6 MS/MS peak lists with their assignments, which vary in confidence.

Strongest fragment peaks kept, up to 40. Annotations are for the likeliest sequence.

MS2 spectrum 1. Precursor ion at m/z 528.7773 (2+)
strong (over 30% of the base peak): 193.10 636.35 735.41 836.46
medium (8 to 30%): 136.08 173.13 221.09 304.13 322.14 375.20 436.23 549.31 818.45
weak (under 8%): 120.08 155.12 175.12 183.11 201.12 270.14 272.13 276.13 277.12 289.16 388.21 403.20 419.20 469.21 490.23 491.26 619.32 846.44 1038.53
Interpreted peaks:
- 120.08: imm. F
- 136.08: imm. Y
- 173.13: internal TV-CO
- 175.12: y1
- 183.11: internal TV-H2O
- 193.10: a2
- 201.12: internal TV
- 221.09: b2
- 272.13: y2-NH3
- 289.16: y2
- 304.13: b3-H2O
- 322.14: b3
- 375.20: internal IFN
- 403.20: b4-H2O
- 419.20: y3-NH3
- 436.23: y3
- 490.23: b5-H2O
- 491.26: y8-H2O++
- 549.31: y4
- 619.32: y5-NH3
- 636.35: y5
- 735.41: y6
- 818.45: y7-H2O
- 836.46: y7
Possible identities:
- GYTVSIFNR [99%]
Modified residues: none
Formula: C48H73N13O14
Mass error: +0.1 ppm
Backbone bonds with an ion: 7 of 8
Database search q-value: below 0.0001
Observed mass: 1055.540 Da

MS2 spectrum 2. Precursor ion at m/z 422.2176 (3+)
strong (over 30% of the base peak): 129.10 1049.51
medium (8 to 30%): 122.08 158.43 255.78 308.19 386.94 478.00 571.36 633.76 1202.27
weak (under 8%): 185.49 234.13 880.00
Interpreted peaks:
- 308.19: y5++
- 1049.51: y9
Possible identities:
- SKGFDDNRGLR [60%]
Observed mass: 1263.631 Da

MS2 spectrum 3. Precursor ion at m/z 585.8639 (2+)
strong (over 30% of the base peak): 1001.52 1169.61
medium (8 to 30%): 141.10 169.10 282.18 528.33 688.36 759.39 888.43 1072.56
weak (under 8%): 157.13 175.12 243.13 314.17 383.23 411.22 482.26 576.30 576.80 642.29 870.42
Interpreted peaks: nothing assigned
Possible identities:
- INGQVITIKGK [60%]
Observed mass: 1169.713 Da

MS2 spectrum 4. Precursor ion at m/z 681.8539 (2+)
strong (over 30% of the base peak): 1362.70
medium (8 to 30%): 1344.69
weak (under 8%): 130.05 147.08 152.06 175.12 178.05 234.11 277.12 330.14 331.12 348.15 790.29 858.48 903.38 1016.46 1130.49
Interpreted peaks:
- 175.12: y1
- 277.12: b2
- 858.48: y7
- 1362.70: parent
Possible identities:
- EFVESLETPRR [90%]
Modified residues: none
Formula: C59H95N17O20
Mass error: -0.5 ppm
Backbone bonds with an ion: 3 of 10
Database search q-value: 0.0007
Observed mass: 1361.693 Da

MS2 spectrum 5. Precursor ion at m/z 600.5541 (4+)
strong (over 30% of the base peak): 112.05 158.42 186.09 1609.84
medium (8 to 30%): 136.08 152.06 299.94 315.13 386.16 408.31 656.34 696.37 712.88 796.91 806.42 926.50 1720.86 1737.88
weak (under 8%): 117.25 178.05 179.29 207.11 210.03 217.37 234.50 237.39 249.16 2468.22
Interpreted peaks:
- 136.08: imm. Y
- 186.09: b2
- 315.13: b3
- 386.16: b4
- 656.34: y12++
- 712.88: y13++
- 796.91: y15-NH3++
- 1609.84: y15
- 1720.86: y16-NH3
- 1737.88: y16
Possible identities:
- ANEAYLQGQLGNPKGEDQPNKK [90%]
Modified residues: none
Formula: C102H163N31O36
Mass error: -0.2 ppm
Backbone bonds with an ion: 7 of 21
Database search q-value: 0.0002
Observed mass: 2398.187 Da

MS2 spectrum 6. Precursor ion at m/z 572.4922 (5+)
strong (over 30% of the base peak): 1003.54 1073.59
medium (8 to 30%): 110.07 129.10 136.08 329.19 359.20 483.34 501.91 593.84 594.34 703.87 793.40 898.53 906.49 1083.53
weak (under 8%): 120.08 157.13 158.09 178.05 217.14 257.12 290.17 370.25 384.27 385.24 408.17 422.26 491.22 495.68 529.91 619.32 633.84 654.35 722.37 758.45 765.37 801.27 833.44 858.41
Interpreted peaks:
- 110.07: imm. H
- 120.08: imm. F
- 136.08: imm. Y
- 158.09: a2
- 257.12: b3
- 329.19: y3
- 703.87: b13++
- 722.37: y6
- 758.45: b7
- 793.40: y7
- 906.49: y8
- 1003.54: y9
Possible identities:
- NAAFKLLPEHDVAYDGNPLAQQHGPR [90%]
Modified residues: none
Formula: C127H192N38O38
Mass error: -0.5 ppm
Backbone bonds with an ion: 8 of 25
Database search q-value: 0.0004
Observed mass: 2857.425 Da

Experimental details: Sample: Escherichia coli. The study asks which proteins localize E. coli mRNAs to the cell poles. Polar transcripts tagged with MS2 binding sites, or an untagged binding-site control, were expressed in a minicell-producing strain. Proteins bound to MS2-GFP were pulled down from purified minicells with anti-GFP and identified by LC-MS/MS. The proteins underwent trypsin digestion. MS used: Q Exactive Plus. Fragments with a clear isotope pattern were recalculated as singly charged ions.